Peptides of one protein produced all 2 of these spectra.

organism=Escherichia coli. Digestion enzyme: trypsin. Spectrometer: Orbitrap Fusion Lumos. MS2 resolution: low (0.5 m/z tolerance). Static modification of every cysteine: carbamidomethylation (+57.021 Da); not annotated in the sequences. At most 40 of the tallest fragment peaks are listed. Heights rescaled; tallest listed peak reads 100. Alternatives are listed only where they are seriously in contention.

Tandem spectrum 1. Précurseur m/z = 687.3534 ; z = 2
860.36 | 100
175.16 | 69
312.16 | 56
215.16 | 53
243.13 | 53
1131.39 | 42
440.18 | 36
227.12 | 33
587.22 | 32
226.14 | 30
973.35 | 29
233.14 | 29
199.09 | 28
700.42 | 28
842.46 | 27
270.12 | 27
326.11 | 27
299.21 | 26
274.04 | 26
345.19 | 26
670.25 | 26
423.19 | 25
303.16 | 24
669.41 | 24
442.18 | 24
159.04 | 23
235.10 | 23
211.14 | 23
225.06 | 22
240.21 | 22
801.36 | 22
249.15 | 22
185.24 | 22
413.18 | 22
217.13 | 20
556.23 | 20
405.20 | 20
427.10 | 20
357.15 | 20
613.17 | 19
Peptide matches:
  LESAICLFHQR [confident, 99%]
Peak labels: 860.36 [y_6]; 175.16 [y_1]; 312.16 [b_3-H2O]; 215.16 [a_2]; 243.13 [b_2]; 1131.39 [y_9]; 440.18 [y_3]; 587.22 [y_4]; 973.35 [y_7]; 700.42 [y_5]; 423.19 [y_3-NH3]; 303.16 [y_2]; 225.06 [b_2-H2O]

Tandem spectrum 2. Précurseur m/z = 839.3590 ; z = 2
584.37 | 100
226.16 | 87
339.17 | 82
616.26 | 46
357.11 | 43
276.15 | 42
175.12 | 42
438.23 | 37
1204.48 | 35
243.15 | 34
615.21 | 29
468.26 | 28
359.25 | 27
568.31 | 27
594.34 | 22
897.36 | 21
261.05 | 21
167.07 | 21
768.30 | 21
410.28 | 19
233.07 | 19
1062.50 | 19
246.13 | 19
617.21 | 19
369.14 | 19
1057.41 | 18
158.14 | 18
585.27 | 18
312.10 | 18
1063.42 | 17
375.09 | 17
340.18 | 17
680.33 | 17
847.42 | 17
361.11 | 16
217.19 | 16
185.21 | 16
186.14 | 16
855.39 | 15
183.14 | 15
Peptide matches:
  EMNVFCEAEGQAHR [confident, 99%]
Peak labels: 357.11 [b_3-H2O]; 175.12 [y_1]; 1204.48 [y_10]; 243.15 [b_2-H2O]; 568.31 [y_5]; 897.36 [y_8]; 261.05 [b_2]; 768.30 [y_7]; 233.07 [a_2]; 1057.41 [y_9]; 158.14 [y_1-NH3]; 312.10 [y_2]; 375.09 [b_3]; 680.33 [y_6-NH3]

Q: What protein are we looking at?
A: Glutamate synthase [NADPH] large chain (gltB, P09831).

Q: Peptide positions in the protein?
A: LESAICLFHQR (207-217), EMNVFCEAEGQAHR (536-549).

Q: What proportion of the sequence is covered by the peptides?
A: Together they cover 25 out of 1486 residues (2%).